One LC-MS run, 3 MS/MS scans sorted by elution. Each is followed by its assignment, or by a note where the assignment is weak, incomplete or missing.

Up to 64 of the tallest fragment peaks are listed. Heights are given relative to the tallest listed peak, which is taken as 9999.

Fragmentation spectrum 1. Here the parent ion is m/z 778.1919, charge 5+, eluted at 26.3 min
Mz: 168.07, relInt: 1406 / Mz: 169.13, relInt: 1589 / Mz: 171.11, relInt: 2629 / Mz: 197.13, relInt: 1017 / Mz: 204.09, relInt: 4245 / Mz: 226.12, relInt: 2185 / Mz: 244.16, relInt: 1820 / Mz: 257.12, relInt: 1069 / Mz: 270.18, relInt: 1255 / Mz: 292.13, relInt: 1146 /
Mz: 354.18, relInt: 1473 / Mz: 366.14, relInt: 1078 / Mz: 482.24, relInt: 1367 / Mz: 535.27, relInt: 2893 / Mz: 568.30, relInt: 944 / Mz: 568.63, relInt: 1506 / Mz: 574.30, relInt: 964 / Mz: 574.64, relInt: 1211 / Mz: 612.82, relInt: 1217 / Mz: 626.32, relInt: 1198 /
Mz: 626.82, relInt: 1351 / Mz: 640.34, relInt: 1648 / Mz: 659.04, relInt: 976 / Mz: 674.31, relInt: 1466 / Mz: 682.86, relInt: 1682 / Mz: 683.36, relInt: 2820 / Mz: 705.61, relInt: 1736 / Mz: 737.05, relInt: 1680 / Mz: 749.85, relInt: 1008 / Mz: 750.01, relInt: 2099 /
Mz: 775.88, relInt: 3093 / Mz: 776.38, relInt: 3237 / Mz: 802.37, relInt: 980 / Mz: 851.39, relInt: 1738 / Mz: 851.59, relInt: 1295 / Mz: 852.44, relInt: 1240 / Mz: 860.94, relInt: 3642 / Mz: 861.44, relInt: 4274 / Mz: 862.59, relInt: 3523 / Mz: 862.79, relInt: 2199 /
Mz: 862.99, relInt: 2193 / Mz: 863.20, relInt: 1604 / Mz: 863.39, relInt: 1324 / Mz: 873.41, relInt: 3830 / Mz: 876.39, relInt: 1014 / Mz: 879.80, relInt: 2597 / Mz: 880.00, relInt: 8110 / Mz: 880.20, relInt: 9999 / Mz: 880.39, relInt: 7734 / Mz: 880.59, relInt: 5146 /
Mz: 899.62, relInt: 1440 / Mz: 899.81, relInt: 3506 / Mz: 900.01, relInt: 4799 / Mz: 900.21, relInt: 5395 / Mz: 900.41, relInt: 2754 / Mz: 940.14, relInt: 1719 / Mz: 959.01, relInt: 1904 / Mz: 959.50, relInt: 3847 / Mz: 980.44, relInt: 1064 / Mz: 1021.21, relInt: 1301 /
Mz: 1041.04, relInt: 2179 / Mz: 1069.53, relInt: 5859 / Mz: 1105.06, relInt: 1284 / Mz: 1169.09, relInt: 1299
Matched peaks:
674.31,y6
802.37,y7 +Q
873.41,y8 +A
1069.53,y10 +PV
535.27,y10++
775.88,y14++
626.82,b10++
683.36,b11++ +I
861.44,b15++
574.64,b15+++
959.50,b17++ +PV
1041.04,b18++ +Y
1105.06,b19++ +Q
737.05,b19+++
1169.09,b20++ +Q
940.14,b24+++
852.44,b15-H2O++
354.18,int(QQP)
482.24,int(QQPQ)
776.38,y14++ iso1
Putative IDs:
1. RPLEQ[+0.9840]QQPHHIPTSAPVYQQPQQQPVAQSYGGYK (0.20)
2. RPLEQQQ[+0.9840]PHHIPTSAPVYQQPQQQPVAQSYGGYK (0.20)
3. RPLEQQ[+0.9840]QPHHIPTSAPVYQQPQQQPVAQSYGGYK (0.15)
4. RPLEQQQPHHIPTSAPVYQ[+0.9840]QPQQQPVAQSYGGYK (0.15)

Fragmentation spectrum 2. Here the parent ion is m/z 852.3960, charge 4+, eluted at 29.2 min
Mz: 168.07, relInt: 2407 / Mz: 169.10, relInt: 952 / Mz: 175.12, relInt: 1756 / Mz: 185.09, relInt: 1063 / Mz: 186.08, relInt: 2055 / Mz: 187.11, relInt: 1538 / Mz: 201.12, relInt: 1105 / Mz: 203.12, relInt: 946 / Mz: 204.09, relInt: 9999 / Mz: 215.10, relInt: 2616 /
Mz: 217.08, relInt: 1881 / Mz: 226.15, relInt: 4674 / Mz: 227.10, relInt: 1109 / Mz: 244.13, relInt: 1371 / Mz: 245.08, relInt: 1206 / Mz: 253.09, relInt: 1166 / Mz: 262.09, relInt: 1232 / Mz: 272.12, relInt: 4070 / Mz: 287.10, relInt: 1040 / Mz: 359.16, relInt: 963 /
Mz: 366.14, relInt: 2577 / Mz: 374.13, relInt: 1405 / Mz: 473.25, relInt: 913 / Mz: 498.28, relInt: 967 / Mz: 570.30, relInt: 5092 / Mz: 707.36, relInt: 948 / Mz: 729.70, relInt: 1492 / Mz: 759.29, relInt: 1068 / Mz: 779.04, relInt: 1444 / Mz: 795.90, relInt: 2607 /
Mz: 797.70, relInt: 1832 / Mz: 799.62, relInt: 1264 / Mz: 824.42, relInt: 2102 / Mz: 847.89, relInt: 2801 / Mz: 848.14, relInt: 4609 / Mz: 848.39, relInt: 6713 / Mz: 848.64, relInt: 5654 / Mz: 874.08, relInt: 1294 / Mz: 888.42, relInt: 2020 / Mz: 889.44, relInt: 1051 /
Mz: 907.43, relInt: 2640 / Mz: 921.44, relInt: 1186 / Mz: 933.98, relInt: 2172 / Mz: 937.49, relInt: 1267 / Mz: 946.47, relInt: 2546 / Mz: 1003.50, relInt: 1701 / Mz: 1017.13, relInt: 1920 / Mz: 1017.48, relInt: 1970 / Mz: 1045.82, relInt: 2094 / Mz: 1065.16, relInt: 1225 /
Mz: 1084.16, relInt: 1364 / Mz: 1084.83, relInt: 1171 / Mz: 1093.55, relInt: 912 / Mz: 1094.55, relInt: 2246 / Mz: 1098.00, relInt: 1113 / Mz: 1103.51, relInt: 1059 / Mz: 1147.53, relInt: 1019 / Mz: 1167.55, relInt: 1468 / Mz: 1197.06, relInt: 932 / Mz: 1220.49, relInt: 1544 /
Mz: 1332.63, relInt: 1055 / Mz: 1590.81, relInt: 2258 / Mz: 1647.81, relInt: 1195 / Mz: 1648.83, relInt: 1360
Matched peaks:
175.12,y1 +R
473.25,y4 +PSN
570.30,y5 +P
707.36,y6 +H
1093.55,y20++
921.44,y25+++
245.08,b2 +DE
759.29,b6
1220.49,b10
217.08,a2
847.89,p-NH3++++
848.14,p-NH3++++ iso1
848.39,p-NH3++++ iso2
848.64,p-NH3++++ iso3
Putative IDs:
1. DEYVHDFEGQPSLSTEGHSIQTIQHPPSNR via the M+1 peak (0.60)
2. DEYVHDFEGQ[+0.9840]PSLSTEGHSIQTIQHPPSNR (0.10)
3. DEYVHDFEGQPSLSTEGHSIQ[+0.9840]TIQHPPSNR (0.05)
4. DEYVHDFEGQPSLSTEGHSIQTIQ[+0.9840]HPPSNR (0.05)

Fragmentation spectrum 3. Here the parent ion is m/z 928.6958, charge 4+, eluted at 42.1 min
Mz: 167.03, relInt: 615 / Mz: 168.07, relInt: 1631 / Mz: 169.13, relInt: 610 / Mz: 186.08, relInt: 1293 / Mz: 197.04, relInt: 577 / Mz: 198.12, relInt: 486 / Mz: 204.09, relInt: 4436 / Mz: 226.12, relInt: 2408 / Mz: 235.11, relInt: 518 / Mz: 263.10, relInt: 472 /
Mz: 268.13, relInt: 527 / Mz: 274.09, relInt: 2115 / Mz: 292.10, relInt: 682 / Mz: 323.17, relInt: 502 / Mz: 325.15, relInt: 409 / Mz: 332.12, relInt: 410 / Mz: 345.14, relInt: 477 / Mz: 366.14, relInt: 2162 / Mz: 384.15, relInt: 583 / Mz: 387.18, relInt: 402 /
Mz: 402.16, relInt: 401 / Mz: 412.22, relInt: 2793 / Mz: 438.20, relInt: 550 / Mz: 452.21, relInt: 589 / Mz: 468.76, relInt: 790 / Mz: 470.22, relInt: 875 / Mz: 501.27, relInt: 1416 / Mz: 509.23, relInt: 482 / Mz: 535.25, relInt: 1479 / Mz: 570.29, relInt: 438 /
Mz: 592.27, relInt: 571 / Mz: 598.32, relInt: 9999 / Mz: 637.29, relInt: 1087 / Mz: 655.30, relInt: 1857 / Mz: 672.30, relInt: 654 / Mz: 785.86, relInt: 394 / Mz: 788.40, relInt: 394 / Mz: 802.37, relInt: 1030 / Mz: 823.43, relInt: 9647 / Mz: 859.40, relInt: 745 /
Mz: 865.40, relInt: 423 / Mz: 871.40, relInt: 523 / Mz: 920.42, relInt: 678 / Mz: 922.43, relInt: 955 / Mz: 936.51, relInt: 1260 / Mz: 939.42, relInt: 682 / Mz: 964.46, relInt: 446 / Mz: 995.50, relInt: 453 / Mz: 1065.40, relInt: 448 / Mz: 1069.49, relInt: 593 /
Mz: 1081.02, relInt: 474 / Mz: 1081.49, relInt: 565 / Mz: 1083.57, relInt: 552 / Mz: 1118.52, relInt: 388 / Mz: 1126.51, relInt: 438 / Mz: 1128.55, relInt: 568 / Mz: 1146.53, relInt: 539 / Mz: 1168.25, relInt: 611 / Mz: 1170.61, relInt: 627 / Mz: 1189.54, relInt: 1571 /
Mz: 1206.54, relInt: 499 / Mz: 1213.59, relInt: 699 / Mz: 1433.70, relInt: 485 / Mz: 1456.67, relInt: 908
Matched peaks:
501.27,y4
598.32,y5 +P
823.43,y7 +PQ
412.22,y7++
936.51,y8 +L
468.76,y8++
1083.57,y9 +F
1170.61,y10 +S
1128.55,y21++
1213.59,y23++ +P[+15.9949]G
345.14,b4
402.16,b5 +G
655.30,b8 +PVG
865.40,b10 +P[+15.9949]P
922.43,b11 +G
1189.54,b14 +PP[+15.9949]G
1456.67,b17 +PP[+15.9949]G
387.18,y3-NH3
384.15,b5-H2O
637.29,b8-H2O
198.12,int(PQ-CO)
226.12,int(PQ)
235.11,int(FS)
263.10,int(FD)
268.13,int(GP[+15.9949]P)
323.17,int(PQP)
325.15,int(GP[+15.9949]PG)
438.20,int(P[+15.9949]GPP[+15.9949]G)
452.21,int(PPQE)
535.25,int(P[+15.9949]PGPP[+15.9949]G)
Putative IDs:
1. TGDAGPVGP[+15.9949]PGPP[+15.9949]GPP[+15.9949]GP[+15.9949]PGPPSAGFDFSFLPQPPQEK (0.20)
2. TGDAGPVGPP[+15.9949]GPP[+15.9949]GP[+15.9949]PGP[+15.9949]PGPPSAGFDFSFLPQPPQEK (0.05)
3. TGDAGPVGP[+15.9949]PGPP[+15.9949]GP[+15.9949]PGPP[+15.9949]GPPSAGFDFSFLPQPPQEK (0.05)

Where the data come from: The digesting enzyme was trypsin. Precursor fragmentation: HCD.